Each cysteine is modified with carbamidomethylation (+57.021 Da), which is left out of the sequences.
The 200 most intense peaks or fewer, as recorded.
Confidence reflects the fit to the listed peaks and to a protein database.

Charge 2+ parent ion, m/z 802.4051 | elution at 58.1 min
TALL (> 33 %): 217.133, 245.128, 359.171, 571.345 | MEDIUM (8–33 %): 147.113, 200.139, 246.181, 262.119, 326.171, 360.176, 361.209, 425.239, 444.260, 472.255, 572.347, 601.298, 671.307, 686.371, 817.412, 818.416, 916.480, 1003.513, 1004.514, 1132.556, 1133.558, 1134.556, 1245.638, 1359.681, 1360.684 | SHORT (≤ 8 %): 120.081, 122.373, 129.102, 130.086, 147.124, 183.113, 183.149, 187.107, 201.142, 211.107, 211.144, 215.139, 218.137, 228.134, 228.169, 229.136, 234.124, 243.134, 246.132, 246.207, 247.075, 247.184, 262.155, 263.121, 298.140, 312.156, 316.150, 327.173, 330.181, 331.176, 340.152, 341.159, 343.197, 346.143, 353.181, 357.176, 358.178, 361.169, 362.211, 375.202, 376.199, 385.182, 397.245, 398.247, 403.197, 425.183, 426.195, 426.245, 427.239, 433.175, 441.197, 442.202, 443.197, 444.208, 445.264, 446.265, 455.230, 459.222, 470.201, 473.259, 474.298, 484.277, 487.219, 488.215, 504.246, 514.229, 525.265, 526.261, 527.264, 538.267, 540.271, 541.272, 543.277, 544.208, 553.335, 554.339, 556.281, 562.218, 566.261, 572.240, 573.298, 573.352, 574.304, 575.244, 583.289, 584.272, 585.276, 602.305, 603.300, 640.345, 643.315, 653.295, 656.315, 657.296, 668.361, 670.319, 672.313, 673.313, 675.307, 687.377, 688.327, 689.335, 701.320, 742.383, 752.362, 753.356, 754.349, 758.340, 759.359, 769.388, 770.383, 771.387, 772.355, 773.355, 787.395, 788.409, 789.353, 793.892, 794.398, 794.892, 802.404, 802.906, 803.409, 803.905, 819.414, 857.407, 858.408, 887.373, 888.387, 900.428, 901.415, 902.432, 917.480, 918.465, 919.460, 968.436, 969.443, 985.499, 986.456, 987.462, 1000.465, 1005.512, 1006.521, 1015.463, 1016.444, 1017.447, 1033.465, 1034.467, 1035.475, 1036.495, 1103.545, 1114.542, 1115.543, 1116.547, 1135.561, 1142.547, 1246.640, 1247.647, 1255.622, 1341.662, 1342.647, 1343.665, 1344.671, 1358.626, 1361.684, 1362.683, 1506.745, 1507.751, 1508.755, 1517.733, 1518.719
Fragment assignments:
| m/z | ion |
|---|---|
| 147.113 | y1 +K |
| 246.181 | y2 +V |
| 361.209 | y3 +D |
| 571.345 | y5 +PI |
| 686.371 | y6 +D |
| 817.412 | y7 +M |
| 916.480 | y8 +V |
| 1003.513 | y9 +S |
| 1132.556 | y10 +E |
| 1245.638 | y11 +I |
| 1359.681 | y12 +N |
| 1506.745 | y13 +F |
| 245.128 | b2 +PF |
| 359.171 | b3 +N |
| 472.255 | b4 +I |
| 601.298 | b5 +E |
| 688.327 | b6 +S |
| 787.395 | b7 +V |
| 1033.465 | b9 +MD |
| 1358.626 | b12 +PID |
| 129.102 | y1-H2O |
| 130.086 | y1-NH3 |
| 228.169 | y2-H2O |
| 343.197 | y3-H2O |
| 553.335 | y5-H2O |
| 668.361 | y6-H2O |
| 985.499 | y9-H2O |
| 1114.542 | y10-H2O |
| 1341.662 | y12-H2O |
| 1342.647 | y12-NH3 |
| 341.159 | b3-H2O |
| 455.230 | b4-NH3 |
| 583.289 | b5-H2O |
| 584.272 | b5-NH3 |
| 670.319 | b6-H2O |
| 671.307 | b6-NH3 |
| 769.388 | b7-H2O |
| 900.428 | b8-H2O |
| 901.415 | b8-NH3 |
| 1015.463 | b9-H2O |
| 1016.444 | b9-NH3 |
| 217.133 | a2 |
| 331.176 | a3 |
| 444.260 | a4 |
| 793.892 | p-NH3^2 |
| 802.404 | p^2 |
| 183.149 | internal-PI-CO |
| 187.107 | internal-SV |
| 200.139 | internal-NI-CO |
| 211.144 | internal-PI |
| 215.139 | internal-IE-CO |
| 228.134 | internal-NI |
| 234.124 | internal-FN-CO |
| 243.134 | internal-IE |
| 247.075 | internal-MD |
| 262.119 | internal-FN |
| 298.140 | internal-ESV-H2O |
| 316.150 | internal-ESV |
| 326.171 | internal-DPI |
| 346.143 | internal-VMD |
| 357.176 | internal-NIE |
| 375.202 | internal-FNI |
| 425.239 | internal-PIDV |
| 433.175 | internal-SVMD |
| 441.197 | internal-DPID |
| 443.197 | internal-VMDP |
| 444.208 | internal-NIES |
| 504.246 | internal-FNIE |
| 120.081 | imm F |
| 201.142 | internal-NI-CO M+1 |
| 218.137 | a2 M+1 |
| 229.136 | internal-NI M+1 |
| 246.132 | b2 M+1 |
| 247.184 | y2 M+1 |
| 263.121 | internal-FN M+1 |
| 327.173 | internal-DPI M+1 |
| 358.178 | internal-NIE M+1 |
| 360.176 | b3 M+1 |
| 362.211 | y3 M+1 |
| 426.245 | internal-PIDV M+1 |
| 442.202 | internal-DPID M+1 |
| 445.264 | a4 M+1 |
| 446.265 | a4 M+2 |
| 473.259 | b4 M+1 |
| 554.339 | y5-H2O M+1 |
| 572.347 | y5 M+1 |
| 573.352 | y5 M+2 |
| 585.276 | b5-NH3 M+1 |
| 602.305 | b5 M+1 |
| 672.313 | b6-NH3 M+1 |
| 673.313 | b6-NH3 M+2 |
| 687.377 | y6 M+1 |
| 689.335 | b6 M+1 |
| 794.398 | p-NH3^2 M+1 |
| 802.906 | p^2 M+1 |
| 803.409 | p^2 M+2 |
| 803.905 | p^2 M+3 |
| 818.416 | y7 M+1 |
| 819.414 | y7 M+2 |
| 917.480 | y8 M+1 |
| 1004.514 | y9 M+1 |
| 1005.512 | y9 M+2 |
| 1006.521 | y9 M+3 |
| 1017.447 | b9-NH3 M+1 |
| 1034.467 | b9 M+1 |
| 1035.475 | b9 M+2 |
| 1115.543 | y10-H2O M+1 |
| 1116.547 | y10-H2O M+2 |
| 1133.558 | y10 M+1 |
| 1134.556 | y10 M+2 |
| 1135.561 | y10 M+3 |
| 1246.640 | y11 M+1 |
| 1247.647 | y11 M+2 |
| 1360.684 | y12 M+1 |
| 1361.684 | y12 M+2 |
| 1362.683 | y12 M+3 |
| 1507.751 | y13 M+1 |
| 1508.755 | y13 M+2 |
Hits:
#1 PFNIESVMDPIDVK, 99%
Molecular formula: C72H114N16O23S
Precursor error: -0.4 ppm
Stretches of unproven order: P10-I11

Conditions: The sample originates from Homo sapiens. Fragmentation technique: HCD.